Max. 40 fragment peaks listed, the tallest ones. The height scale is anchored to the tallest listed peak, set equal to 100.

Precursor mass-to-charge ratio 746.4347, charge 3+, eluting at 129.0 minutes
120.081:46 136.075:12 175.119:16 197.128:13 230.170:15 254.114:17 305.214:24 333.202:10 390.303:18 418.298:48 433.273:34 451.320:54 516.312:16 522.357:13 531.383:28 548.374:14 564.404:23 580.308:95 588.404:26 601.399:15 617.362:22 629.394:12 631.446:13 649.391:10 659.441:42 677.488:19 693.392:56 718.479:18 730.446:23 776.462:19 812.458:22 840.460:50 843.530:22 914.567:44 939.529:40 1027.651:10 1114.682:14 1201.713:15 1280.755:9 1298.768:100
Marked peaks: y1 +R at 175.119, y4 +VLE at 516.312, y5 +T at 617.362, y6 +L at 730.446, y7 +L at 843.530, y8 +A at 914.567, y9 +I at 1027.651, y10 +S at 1114.682, y11 +S at 1201.713, y12 +P at 1298.768, b1 +[TMTpro]-Q at 433.273, b2 +M[Oxidation] at 580.308, b3 +I at 693.392, b4 +F at 840.460, b5 +V at 939.529, y12-H2O at 1280.755, b3-CH4SO at 629.394, b4-CH4SO at 776.462, int. VP at 197.128, Imm-F at 120.081, tag ion at 305.214
Peptide call: [TMTpro]-QM[Oxidation]IFVPSSIALLTVLER
ID confidence: confident, 99%
Mods: a TMTpro tag on the N-terminus and oxidation on M2
Chemical formula: C96[13C]7H174N22[15N]2O28S
Calculated mass: 2236.2826 Da
Precursor mass error: -0.1 ppm
Intensity explained: 62%
Backbone bonds with an ion: 14 of 16
Protein: Estradiol 17-beta-dehydrogenase 11 (Hsd17b11, Q9EQ06)
Position in protein: 255-271
Protein's organism: Mus musculus
Precursor neutral mass: 2236.282 Da
Residues whose order the peaks leave open: V14-E16

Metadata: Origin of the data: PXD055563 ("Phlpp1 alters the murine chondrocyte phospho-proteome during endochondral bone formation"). Biological source: Mus musculus. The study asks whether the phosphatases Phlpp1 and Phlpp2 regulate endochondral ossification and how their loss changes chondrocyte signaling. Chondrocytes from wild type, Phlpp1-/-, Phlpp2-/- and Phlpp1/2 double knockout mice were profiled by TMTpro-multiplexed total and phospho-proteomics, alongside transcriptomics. Digestion was done with trypsin. The spectra were recorded on Orbitrap Fusion Lumos.